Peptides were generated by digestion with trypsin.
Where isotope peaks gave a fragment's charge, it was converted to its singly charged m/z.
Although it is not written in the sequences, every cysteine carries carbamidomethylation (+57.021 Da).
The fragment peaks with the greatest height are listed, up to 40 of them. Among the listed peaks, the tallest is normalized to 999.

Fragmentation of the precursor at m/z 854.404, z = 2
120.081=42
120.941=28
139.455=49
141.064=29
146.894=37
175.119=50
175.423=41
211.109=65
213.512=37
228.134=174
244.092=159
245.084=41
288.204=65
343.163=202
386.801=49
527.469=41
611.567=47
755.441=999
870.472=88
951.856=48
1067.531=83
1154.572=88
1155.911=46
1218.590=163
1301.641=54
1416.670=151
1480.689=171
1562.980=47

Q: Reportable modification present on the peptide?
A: Yes, the peptide is modified: oxidation on M7.

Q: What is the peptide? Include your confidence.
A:
1. VQDFSNM(+15.99)DPQELLR (0.99)

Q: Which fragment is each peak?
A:
120.081 F immonium
175.119 y1
211.109 b2-NH3
228.134 b2
244.092 int. QD
288.204 y2
343.163 b3
755.441 y6
870.472 y7
1218.590 y10
1480.689 y12

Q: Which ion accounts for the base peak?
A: Ion: y6. m/z: 755.441. Corresponds to the last 6 residues (PQELLR), charge 1+.

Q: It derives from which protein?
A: Structural maintenance of chromosomes protein 5 (LOC113499235, A0A7E5W5D6, Trichoplusia ni), residues 147 to 160 (shared; other genes: 1).

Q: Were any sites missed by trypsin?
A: No missed cleavages.